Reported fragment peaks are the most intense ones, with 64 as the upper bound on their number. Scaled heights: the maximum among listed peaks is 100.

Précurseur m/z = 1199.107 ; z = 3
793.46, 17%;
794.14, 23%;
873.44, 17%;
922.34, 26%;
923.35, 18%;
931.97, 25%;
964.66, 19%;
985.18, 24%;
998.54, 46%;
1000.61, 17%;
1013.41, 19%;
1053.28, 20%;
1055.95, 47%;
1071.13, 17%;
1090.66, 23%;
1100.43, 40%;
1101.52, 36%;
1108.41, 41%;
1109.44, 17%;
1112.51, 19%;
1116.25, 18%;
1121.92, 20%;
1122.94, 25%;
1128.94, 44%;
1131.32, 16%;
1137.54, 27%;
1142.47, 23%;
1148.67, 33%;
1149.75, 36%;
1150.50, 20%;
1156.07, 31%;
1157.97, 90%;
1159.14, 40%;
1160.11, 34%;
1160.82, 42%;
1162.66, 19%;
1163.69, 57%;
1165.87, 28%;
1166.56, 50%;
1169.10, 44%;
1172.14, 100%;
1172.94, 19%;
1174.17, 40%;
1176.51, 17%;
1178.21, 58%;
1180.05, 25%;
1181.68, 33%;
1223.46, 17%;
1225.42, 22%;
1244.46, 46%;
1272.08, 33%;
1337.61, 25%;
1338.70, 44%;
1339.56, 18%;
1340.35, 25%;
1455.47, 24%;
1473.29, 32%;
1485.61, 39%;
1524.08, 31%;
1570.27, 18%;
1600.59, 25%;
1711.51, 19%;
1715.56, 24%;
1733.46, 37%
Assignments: 793.46 -> y7; 922.34 -> y8; 1108.41 -> y10; 1223.46 -> y11; 1338.70 -> y12; 1485.61 -> y13; 1600.59 -> y14; 1715.56 -> y15; 1013.41 -> y17^2; 1071.13 -> y18^2; 1272.08 -> y22^2; 1473.29 -> y26^2; 1142.47 -> y32^3; 1053.28 -> b12; 1225.42 -> b14; 1340.35 -> b15; 1455.47 -> b16; 1733.46 -> b18; 998.54 -> b20^2; 1055.95 -> b21^2; 1244.46 -> b24^2; 1337.61 -> b26^2; 1524.08 -> b29^2; 1711.51 -> b33^2; 931.97 -> b19-H2O^2 or y16^2; 923.35 -> y8+i; 1109.44 -> y10+i; 1339.56 -> y12+i
Peptide call: IGHGGGDGGDDDGDDDDYFDDFDDGEEEDGGLFR
Confidence in the match: firm
Alternative assignments: none in contention
Mods: none; Molecular formula: C147H195N39O68; Monoisotopic mass: 3594.3000 Da; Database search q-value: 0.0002; Residues whose order the peaks leave open: I1-G2, H3-G8, G9-D12, G13-D14, G25-E26, E28-D29, G30-F33

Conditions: Proteolysis: trypsin. Fragmentation mode: CID. The fragment scans are low resolution (about ±0.5 m/z).